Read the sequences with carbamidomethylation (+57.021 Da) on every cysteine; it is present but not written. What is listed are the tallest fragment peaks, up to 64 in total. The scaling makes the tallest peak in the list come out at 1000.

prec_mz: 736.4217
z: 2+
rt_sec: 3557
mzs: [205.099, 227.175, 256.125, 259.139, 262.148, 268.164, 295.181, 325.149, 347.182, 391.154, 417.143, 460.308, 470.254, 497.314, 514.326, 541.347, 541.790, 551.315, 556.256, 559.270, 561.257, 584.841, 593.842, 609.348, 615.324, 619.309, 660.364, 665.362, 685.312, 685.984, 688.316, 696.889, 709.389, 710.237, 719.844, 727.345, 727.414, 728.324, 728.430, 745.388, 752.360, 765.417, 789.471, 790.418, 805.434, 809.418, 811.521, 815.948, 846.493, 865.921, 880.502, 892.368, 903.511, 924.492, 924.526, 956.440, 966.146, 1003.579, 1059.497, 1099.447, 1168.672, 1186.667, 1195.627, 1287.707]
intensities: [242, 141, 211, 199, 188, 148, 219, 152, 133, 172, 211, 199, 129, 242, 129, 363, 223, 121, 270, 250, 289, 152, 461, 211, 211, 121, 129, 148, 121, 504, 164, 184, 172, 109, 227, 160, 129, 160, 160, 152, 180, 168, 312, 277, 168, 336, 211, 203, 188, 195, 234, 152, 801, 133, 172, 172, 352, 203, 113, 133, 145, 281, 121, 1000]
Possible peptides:
  LATPSVGGTIN[Deamidated]IVTK 0.95
Modified residues: deamidation on N11; Molecular formula: C65H114N16O22; Monoisotopic mass: 1470.8294 Da; Error: -0.3 ppm; Intensity explained: 30%; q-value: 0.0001; Order not shown by the fragments: L1-A2, P4-S5, T9-N11, I12-K15
Interpreted peaks: 460.308: y_4, 789.471: y_7, 846.493: y_8, 903.511: y_9, 1186.667: y_12, 593.842: y_12²⁺, 1287.707: y_13, 470.254: b_5, 1168.672: y_12-H2O, 584.841: y_12-H2O²⁺, 268.164: b_3-H2O, 551.315: b_6-H2O, 665.362: b_8-H2O, 727.414: p-H2O²⁺

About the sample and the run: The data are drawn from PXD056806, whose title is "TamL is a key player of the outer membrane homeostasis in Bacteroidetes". organism=Flavobacterium johnsoniae. Sample conditions: medium: CYE medium. The proteins underwent trypsin digestion. The spectra were recorded on timsTOF Pro.